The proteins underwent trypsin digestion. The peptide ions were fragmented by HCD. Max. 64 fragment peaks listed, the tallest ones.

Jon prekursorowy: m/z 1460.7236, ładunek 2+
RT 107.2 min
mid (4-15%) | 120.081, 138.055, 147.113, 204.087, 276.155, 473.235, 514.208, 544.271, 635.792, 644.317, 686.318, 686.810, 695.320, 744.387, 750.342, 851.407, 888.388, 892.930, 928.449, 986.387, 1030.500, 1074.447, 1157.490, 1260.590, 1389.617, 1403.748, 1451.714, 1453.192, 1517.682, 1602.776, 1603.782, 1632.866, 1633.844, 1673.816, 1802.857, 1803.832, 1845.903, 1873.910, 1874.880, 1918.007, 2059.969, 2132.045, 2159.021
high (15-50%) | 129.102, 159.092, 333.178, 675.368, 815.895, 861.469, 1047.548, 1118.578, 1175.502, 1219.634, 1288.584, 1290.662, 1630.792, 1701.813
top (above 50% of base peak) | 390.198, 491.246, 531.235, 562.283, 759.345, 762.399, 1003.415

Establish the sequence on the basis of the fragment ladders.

The uncharged mass of the precursor at m/z 1460.7236 (2+) is 2919.433 Da.

y-ion series, C-terminus onward, starting at 19.018 (water plus a proton):
y1 147.113: +128.095 = K
y2 276.155: +129.042 = E
y3 333.178: +57.023 = G
y4 390.198: +57.020 = G
y5 491.246: +101.048 = T
y6 562.283: +71.037 = A
y7 675.368: +113.085 = L/I
y8 762.399: +87.031 = S
y9 861.469: +99.070 = V
y10 1047.548: +186.079 = W
y11 1118.578: +71.030 = A
y12 1219.634: +101.056 = T
y13 1290.662: +71.028 = A
y14 1403.748: +113.086 = L/I
y16 1632.866: +229.118 = tentatively Q + T, order unknown
Subtract the last y ion from the whole peptide (MH+): 1287.57 = a gap of unknown composition

b ladder, starting at 1.007 for a proton, read from the N-terminus:
b ion 531.235: +530.228 = a gap of unknown composition
b ion 644.317: +113.082 = L/I
b ion 759.345: +115.028 = D
b ion 888.388: +129.043 = E
b ion 1003.415: +115.027 = D
b ion 1074.447: +71.032 = A
b ion 1175.502: +101.055 = T
b ion 1288.584: +113.082 = L/I
b ion 1389.617: +101.033 = T
b ion 1517.682: +128.065 = Q
b ion 1701.813: +184.131 = tentatively A + L/I, order unknown
b ion 1802.857: +101.044 = T
b ion 1873.910: +71.053 = A

Reading, N- to C-terminus: <gap 530.228>LDEDATLTQLATAWVSLATGGEK (unresolved stretches are given as masses). I and L are not distinguished.

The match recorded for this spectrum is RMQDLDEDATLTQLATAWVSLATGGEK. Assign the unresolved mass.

Gap 530.228 -> RMQD (530.227)
The peptide's calculated mass is 2919.428 Da.

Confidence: 99%
Assignments:
- 762.399: y8
- 1003.415: b8
- 491.246: y5
- 759.345: b6
- 562.283: y6
- 531.235: b4
- 390.198: y4
- 861.469: y9
- 1047.548: y10
- 675.368: y7
- 1288.584: b11
- 333.178: y3
- 1290.662: y13
- 159.092: W immonium
- 1118.578: y11
- 1175.502: b10
- 1219.634: y12
- 1630.792: b14
- 815.895: b14(2+)
- 1701.813: b15
- 129.102: y1-H2O
- 888.388: b7
- 1389.617: b12
- 1074.447: b9
- 1517.682: b13
- 1873.910: b17
- 928.449: b17-H2O(2+)
- 147.113: y1
- 1260.590: a11
- 1451.714: parent-H2O(2+)
- 892.930: b16-H2O(2+)
- 1632.866: y16
- 1603.782: a14 iso1
- 744.387: y8-H2O
- 1157.490: b10-H2O
- 1602.776: a14
- 1403.748: y14
- 1030.500: b18(2+)
- 2059.969: b18
- 644.317: b5
- 750.342: b13-H2O(2+)
- 1918.007: y19
- 1802.857: b16
- 544.271: y6-H2O
- 986.387: b8-NH3
- 2159.021: b19
- 276.155: y2
- 514.208: b4-NH3
- 1845.903: a17
- 1673.816: a15
- 851.407: b15(2+)
- 473.235: y5-H2O